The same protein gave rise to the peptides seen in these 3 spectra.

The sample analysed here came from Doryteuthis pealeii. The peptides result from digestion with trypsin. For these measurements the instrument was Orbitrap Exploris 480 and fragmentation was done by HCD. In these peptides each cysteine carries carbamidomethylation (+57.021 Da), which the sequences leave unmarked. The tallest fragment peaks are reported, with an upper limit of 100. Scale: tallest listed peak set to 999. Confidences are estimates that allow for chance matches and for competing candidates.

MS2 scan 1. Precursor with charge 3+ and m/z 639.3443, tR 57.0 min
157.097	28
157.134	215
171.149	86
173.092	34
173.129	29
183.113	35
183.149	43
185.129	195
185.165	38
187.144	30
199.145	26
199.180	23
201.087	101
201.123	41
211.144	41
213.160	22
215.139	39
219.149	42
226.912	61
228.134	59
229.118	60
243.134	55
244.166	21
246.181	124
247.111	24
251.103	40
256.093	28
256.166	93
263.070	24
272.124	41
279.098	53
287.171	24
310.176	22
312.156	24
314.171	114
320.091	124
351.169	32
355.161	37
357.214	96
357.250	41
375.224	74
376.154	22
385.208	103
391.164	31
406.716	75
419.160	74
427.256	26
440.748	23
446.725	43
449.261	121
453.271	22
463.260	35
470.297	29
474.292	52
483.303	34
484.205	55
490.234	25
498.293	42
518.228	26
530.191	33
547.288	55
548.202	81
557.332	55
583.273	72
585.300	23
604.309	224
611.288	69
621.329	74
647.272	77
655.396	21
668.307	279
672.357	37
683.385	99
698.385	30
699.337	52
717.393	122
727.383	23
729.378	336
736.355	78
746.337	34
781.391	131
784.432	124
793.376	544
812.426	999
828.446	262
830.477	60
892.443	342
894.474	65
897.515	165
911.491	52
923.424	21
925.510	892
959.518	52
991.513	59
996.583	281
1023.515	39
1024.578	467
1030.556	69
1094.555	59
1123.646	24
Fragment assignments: {"y2 +VK": 246.181, "y3 +E": 375.224, "y4 +V": 474.292, "y5 +M(ox)": 621.329, "y6 +D": 736.355, "y7 +G": 793.376, "y8 +V": 892.443, "y8^2": 446.725, "y9 +V": 991.513, "b2 +LN": 228.134, "b4 +VR": 483.303, "b6 +AE": 683.385, "b7 +E": 812.426, "b7^2": 406.716, "b8 +L": 925.510, "b8^2": 463.260, "b9 +V": 1024.578, "b10 +V": 1123.646, "y3-18": 357.214, "y5-64": 557.332, "y6-64": 672.357, "y7-64": 729.378, "y8-64": 828.446, "b3-17": 310.176, "a7": 784.432, "a8": 897.515, "a9": 996.583, "int(VG)": 157.097, "int(VV-28)": 171.149, "int(AE-28)": 173.092, "int(LV-28)": 185.165, "int(VV)": 199.145, "int(AE)": 201.087, "int(VE-28)": 201.123, "int(LV)": 213.160, "int(EL-28)": 215.139, "int(VE)": 229.118, "int(EL)": 243.134, "int(M(ox)V)": 247.111, "int(DM(ox))": 263.070, "int(VGD)": 272.124, "int(GDM(ox))": 320.091, "int(M(ox)VE)": 376.154, "int(VGDM(ox))": 419.160}
Likeliest peptide: LNVRAEELVVGDM(ox)VEVK (very high)
Apparently also in the isolation window: ALAELLGPYGM(ox)K/2 at m/z 639.84, with b2 185.129, b3 256.166, y3 351.169, b4 385.208, b5 498.293, y5 611.288, y6 668.307, y7 781.391, y8 894.474, y9 1023.515, y10 1094.555

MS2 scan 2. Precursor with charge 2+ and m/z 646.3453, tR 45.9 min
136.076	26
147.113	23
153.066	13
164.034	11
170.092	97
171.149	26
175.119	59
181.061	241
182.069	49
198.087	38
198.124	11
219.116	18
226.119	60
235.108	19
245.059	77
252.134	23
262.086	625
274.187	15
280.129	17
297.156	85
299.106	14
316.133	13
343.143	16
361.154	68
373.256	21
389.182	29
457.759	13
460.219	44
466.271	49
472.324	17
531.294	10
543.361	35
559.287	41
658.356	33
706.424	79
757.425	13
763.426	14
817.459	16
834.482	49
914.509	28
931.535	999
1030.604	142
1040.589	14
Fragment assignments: {"y1 +R": 175.119, "y2 +V": 274.187, "y3 +V": 373.256, "y4 +V": 472.324, "y5 +A": 543.361, "y6 +Y": 706.424, "y7 +Q": 834.482, "y8 +P": 931.535, "y8^2": 466.271, "y9 +V": 1030.604, "b2 +NM(ox)": 262.086, "b3 +V": 361.154, "y7-17": 817.459, "y8-17": 914.509, "y8-17^2": 457.759, "b2-64": 198.087, "b2-17": 245.059, "b3-64": 297.156, "b3-18": 343.143, "int(PQ-28)": 198.124, "int(PQ)": 226.119, "int(YA)": 235.108, "int(PQY)": 389.182, "int(PQYA)": 460.219, "int(PQYAV)": 559.287, "int(PQYAVV)": 658.356, "imm Y": 136.076}
Likeliest peptide: NM(ox)VPQYAVVVR (very high)

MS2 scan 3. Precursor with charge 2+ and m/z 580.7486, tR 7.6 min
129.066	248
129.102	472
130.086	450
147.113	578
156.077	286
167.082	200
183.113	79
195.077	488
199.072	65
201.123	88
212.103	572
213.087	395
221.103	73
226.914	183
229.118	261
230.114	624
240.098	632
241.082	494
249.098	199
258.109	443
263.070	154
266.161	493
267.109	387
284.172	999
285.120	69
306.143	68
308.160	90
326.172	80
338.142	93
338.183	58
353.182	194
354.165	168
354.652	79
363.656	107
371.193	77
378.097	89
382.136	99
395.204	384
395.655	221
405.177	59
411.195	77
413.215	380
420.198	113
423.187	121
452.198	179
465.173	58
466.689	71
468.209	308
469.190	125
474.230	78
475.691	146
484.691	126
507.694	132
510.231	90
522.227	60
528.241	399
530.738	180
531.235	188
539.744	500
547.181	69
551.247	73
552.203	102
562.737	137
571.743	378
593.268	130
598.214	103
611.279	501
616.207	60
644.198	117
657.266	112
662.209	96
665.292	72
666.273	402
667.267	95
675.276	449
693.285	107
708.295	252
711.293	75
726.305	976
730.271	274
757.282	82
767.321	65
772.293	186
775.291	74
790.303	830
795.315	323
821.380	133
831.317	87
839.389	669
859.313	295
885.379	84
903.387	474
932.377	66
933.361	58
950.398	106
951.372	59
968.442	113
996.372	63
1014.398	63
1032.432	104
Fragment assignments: {"y1 +K": 147.113, "y2 +H": 284.172, "y3 +E": 413.215, "y4 +D": 528.241, "y5 +M(ox)": 675.276, "y5^2": 338.142, "y6 +D": 790.303, "y6^2": 395.655, "y7 +L": 903.387, "y7^2": 452.198, "y8 +E": 1032.432, "b2 +QE": 258.109, "b3 +L": 371.193, "b8^2": 507.694, "y1-18": 129.102, "y1-17": 130.086, "y2-18": 266.161, "y3-18": 395.204, "y4-18": 510.231, "y5-64": 611.279, "y5-18": 657.266, "y5-64^2": 306.143, "y6-64": 726.305, "y6-18": 772.293, "y6-64^2": 363.656, "y7-64": 839.389, "y7-18": 885.379, "y7-64^2": 420.198, "b2-18": 240.098, "b2-17": 241.082, "b3-18": 353.182, "b3-17": 354.165, "b4-18": 468.209, "b4-17": 469.190, "b6-18": 730.271, "b7-18": 859.313, "b8-18": 996.372, "a2": 230.114, "parent-18^2": 571.743, "int(LD-28)": 201.123, "int(LD)": 229.118, "int(EH-18)": 249.098, "int(DM(ox))": 263.070, "int(EH)": 267.109, "int(DM(ox)D)": 378.097, "int(DEH)": 382.136}
Likeliest peptide: QELDM(ox)DEHK (very high)

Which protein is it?
Sodium/potassium-transporting ATPase subunit alpha (A4LAB2).

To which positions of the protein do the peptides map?
QELDMDEHK (42-50), NMVPQYAVVVR (168-178), LNVRAEELVVGDMVEVK (183-199).

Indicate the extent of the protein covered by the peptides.
4% of the sequence (37 out of 1028 residues).